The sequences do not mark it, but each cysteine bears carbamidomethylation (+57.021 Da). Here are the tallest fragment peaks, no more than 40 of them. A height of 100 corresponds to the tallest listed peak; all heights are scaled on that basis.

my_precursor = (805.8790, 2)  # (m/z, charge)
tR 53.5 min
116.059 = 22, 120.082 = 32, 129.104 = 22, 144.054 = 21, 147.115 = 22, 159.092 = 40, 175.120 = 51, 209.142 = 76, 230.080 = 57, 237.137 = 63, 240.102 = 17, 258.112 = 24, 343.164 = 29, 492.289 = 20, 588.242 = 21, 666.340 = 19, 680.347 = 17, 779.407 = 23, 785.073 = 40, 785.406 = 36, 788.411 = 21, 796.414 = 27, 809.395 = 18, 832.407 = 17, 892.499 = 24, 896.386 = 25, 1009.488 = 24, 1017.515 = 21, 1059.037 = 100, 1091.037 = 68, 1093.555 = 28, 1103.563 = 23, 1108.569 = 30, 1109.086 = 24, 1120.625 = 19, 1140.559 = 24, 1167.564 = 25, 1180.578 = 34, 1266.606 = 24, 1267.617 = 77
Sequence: EQWGTLTDCVVM[Oxidation]R (prob. 55%)
Observed mass: 1609.743 Da
Peak identities:
175.120,y1
896.386,y7
1009.488,y8
1167.564,y10
258.112,b2
832.407,y7-CH4SO
1103.563,y10-CH4SO
240.102,b2-H2O
159.092,W immonium

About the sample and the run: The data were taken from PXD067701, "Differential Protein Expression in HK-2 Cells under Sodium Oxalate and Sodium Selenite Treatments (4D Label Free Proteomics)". Species: Homo sapiens. Digest: trypsin. These are HCD spectra acquired on Q Exactive.